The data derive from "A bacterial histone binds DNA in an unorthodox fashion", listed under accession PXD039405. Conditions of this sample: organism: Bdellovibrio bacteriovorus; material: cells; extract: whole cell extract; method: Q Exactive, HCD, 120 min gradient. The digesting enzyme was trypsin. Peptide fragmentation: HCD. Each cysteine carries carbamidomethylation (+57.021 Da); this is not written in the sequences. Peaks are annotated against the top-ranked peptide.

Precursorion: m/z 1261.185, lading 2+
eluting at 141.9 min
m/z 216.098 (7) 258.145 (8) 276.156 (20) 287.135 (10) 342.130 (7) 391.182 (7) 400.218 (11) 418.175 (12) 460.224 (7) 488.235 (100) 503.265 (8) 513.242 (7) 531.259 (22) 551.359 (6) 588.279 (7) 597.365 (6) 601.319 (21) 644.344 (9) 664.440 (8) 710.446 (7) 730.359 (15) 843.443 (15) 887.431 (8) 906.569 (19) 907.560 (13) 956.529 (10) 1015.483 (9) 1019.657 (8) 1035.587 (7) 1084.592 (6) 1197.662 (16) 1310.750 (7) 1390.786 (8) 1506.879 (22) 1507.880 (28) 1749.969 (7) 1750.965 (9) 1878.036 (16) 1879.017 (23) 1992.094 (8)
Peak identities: 276.16 y2 +EK, 391.18 y3 +D, 488.24 y4 +P, 601.32 y5 +I, 730.36 y6 +E, 843.44 y7 +L, 956.53 y8 +L, 1084.59 y9 +Q, 1197.66 y10 +L, 1310.75 y11 +I, 1506.88 y13 +PV, 1749.97 y15 +DQ, 1878.04 y17 +GA, 400.22 b5, 531.26 b6 +M, 644.34 b7 +L, 887.43 b10 +GAD, 1015.48 b11 +Q, 258.15 y2-H2O, 513.24 b6-H2O, 503.27 a6, 216.10 int ASG, 287.14 int ASGA, 342.13 int PDE, 551.36 int PVILQ, 664.44 int PVILQL, 1507.88 y13 isotope, 1750.97 y15 isotope
Possible peptides:
- IASGAMLGADQPVILQLLEIPDEK | 0.99
Theoretical neutral mass: 2520.3509 Da
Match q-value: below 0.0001
Species: Bdellovibrio bacteriovorus
Neutral mass: 2520.355 Da
Order not fixed by the main ion series: I1-A5, G8-A9, P12-V13, E23-K24